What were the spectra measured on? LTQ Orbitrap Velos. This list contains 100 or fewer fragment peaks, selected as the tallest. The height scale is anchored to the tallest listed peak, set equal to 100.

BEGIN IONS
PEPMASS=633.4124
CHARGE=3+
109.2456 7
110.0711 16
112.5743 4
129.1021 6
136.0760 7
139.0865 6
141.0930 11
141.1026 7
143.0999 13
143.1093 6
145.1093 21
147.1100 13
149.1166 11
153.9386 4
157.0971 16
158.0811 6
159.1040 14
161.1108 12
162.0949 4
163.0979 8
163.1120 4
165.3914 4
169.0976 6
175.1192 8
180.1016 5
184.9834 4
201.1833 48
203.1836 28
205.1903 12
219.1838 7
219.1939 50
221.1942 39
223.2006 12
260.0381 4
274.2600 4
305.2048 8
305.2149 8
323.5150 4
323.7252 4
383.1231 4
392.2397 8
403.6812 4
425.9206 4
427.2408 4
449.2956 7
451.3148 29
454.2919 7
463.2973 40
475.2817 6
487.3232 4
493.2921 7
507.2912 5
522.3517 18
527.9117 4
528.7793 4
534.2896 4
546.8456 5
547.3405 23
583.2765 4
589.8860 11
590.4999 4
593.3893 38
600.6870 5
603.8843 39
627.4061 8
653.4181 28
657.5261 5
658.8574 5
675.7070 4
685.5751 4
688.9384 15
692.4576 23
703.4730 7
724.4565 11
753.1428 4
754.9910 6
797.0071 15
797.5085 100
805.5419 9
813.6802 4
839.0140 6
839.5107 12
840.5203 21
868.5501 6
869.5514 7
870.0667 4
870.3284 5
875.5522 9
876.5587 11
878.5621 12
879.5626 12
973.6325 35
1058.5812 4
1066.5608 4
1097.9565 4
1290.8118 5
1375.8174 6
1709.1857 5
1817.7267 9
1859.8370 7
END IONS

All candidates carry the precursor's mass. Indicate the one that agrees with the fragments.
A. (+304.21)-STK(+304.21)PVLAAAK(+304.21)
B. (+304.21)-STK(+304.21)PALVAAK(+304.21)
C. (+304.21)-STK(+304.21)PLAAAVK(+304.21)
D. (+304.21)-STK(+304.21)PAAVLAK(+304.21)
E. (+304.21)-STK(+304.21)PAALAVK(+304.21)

(B)

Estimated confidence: 99%
Ions assigned: [(305.21, "cleaved tag"), (392.24, "b1"), (451.31, "y1"), (454.29, "b3-H2O++"), (463.30, "b3++"), (475.28, "b2-H2O"), (487.32, "y7++"), (493.29, "b2"), (522.35, "y2"), (547.34, "b5++"), (593.39, "y3"), (603.88, "b6++"), (627.41, "parent-H2O+++"), (653.42, "b7++"), (688.94, "b8++"), (692.46, "y4"), (703.47, "y8++"), (724.46, "b9++"), (805.54, "y5"), (973.63, "y7")]